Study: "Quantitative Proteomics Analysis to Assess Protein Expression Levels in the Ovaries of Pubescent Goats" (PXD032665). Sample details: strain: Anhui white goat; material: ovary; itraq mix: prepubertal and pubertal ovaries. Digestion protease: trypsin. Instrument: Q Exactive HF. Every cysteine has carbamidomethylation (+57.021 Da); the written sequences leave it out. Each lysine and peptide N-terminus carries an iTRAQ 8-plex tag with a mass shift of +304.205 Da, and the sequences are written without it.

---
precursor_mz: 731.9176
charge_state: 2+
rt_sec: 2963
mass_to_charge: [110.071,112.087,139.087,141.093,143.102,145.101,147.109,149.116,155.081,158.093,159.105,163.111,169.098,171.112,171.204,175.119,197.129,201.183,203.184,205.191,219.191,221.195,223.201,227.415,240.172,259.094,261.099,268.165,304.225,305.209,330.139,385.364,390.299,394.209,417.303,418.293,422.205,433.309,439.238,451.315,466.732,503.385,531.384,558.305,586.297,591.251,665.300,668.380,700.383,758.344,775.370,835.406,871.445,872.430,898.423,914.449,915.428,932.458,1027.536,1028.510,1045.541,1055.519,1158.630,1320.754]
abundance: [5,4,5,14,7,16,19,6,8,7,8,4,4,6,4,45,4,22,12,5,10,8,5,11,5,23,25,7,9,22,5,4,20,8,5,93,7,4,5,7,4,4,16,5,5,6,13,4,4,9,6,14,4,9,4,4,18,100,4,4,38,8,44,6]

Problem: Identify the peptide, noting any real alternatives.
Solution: IIPGIGNFGDR, probability 99%

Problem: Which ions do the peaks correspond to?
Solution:
y(1)	175.12
y(6)	665.30
y(8)	835.41
y(9)	932.46
y(9)^2+	466.73
y(10)	1045.54
b(1)	418.29
b(2)	531.38
y(1)-NH3	158.09
y(3)-NH3	330.14
y(5)-NH3	591.25
y(9)-H2O	914.45
y(9)-NH3	915.43
y(10)-H2O	1027.54
y(10)-NH3	1028.51
a(1)	390.30
a(2)	503.39
internal PG	155.08
internal GI	171.11
internal IPG	268.17
internal PGIGNF	586.30
imm R-NH3	112.09

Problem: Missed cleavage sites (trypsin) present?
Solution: Zero missed sites.

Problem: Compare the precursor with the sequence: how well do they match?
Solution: The m/z should be 731.9196 in theory, so the error is -2.7 ppm.